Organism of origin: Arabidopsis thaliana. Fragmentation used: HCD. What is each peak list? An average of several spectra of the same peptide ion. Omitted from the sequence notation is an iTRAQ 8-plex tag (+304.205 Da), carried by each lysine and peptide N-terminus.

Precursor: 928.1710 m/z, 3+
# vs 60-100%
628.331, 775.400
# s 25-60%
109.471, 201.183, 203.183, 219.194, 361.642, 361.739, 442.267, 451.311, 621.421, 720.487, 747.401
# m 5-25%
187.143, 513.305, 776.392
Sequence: HADFPGSNN(deam)GTGLFQTIVGLK
Probability: 70%
Next best: HADFPGSN(deam)NGTGLFQTIVGLK, probability 15%; HADFPGSNNGTGLFQ(deam)TIVGLK, probability 10%
Protein: Phosphoribulokinase, chloroplastic (At1g32060, P25697) | Location: 354-374 | Protein's organism: Arabidopsis thaliana
Assigned peaks, assuming the first:
y1 +K	451.311
y3 +GL	621.421
y4 +V	720.487
b1 +H	442.267
b2 +A	513.305
b3 +D	628.331
b4 +F	775.400
a4	747.401
b4 iso1	776.392